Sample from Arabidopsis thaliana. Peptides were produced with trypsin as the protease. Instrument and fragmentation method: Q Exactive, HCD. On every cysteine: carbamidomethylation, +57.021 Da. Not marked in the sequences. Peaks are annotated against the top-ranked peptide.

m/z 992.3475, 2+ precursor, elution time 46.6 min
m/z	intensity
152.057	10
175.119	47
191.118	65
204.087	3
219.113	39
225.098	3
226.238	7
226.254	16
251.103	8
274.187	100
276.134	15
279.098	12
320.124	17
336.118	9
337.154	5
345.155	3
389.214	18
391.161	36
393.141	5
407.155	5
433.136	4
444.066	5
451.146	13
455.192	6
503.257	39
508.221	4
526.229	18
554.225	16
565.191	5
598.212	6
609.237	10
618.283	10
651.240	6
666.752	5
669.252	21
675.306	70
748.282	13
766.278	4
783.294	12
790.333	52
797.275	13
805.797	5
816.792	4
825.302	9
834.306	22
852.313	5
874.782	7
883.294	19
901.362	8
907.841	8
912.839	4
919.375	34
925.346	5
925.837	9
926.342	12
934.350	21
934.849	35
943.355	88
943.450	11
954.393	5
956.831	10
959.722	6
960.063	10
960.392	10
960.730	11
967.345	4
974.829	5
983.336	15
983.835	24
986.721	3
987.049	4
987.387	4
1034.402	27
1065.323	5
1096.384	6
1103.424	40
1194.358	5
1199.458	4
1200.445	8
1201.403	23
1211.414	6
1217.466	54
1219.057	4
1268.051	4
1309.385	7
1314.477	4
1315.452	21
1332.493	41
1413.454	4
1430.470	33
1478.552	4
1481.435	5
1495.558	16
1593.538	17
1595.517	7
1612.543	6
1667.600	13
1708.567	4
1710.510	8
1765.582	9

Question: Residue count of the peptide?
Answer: 17 residues in total.

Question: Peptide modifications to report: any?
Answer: Yes, namely phosphorylation on S8.

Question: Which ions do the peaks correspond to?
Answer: 175.119 (y1 +R), 274.187 (y2 +V), 389.214 (y3 +D), 503.257 (y4 +N), 618.283 (y5 +D), 675.306 (y6 +G), 790.333 (y7 +D), 919.375 (y8 +E), 1034.402 (y9 +D), 1201.403 (y10 +S[+79.9663]), 1315.452 (y11 +N), 1430.470 (y12 +D), 1593.538 (y13 +Y), 797.275 (y13^2), 1708.567 (y14 +D), 1765.582 (y15 +G), 883.294 (y15^2), 956.831 (y16^2 +F), 219.113 (b2 +AF), 276.134 (b3 +G), 391.161 (b4 +D), 554.225 (b5 +Y), 669.252 (b6 +D), 783.294 (b7 +N), 1065.323 (b9 +S[+79.9663]D), 1194.358 (b10 +E), 1309.385 (b11 +D), 1481.435 (b13 +GD), 1710.510 (b15 +ND), 901.362 (y8-18), 1103.424 (y10-98), 1217.466 (y11-98), 609.237 (y11-98^2), 1332.493 (y12-98), 1413.454 (y12-17), 666.752 (y12-98^2), 1495.558 (y13-98), 748.282 (y13-98^2), 805.797 (y14-98^2), 1667.600 (y15-98), 834.306 (y15-98^2), 874.782 (y15-17^2), 907.841 (y16-98^2), 651.240 (b6-18), 852.313 (b8-98), 967.345 (b9-98), 1096.384 (b10-98), 1211.414 (b11-98), 1612.543 (b15-98), 191.118 (a2), 526.229 (a5), 943.355 (parent-98^2), 983.336 (parent-18^2), 983.835 (parent-17^2), 251.103 (internal-DY-28), 279.098 (internal-DY), 320.124 (internal-FGD), 336.118 (internal-GDY), 393.141 (internal-YDN), 451.146 (internal-GDYD)

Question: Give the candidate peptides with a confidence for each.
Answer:
#1 AFGDYDNS[+79.9663]DEDGDNDVR (prob. 99%)

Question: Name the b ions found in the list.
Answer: b2, b3, b4, b5, b6, b7, b9, b10, b11, b13 and b15.

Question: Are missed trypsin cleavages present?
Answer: There are none.

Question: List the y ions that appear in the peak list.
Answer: y1, y2, y3, y4, y5, y6, y7, y8, y9, y10, y11, y12, y13, y14, y15 and y16.

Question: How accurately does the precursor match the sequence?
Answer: Calculation gives m/z 992.3474, hence an error of +0.1 ppm.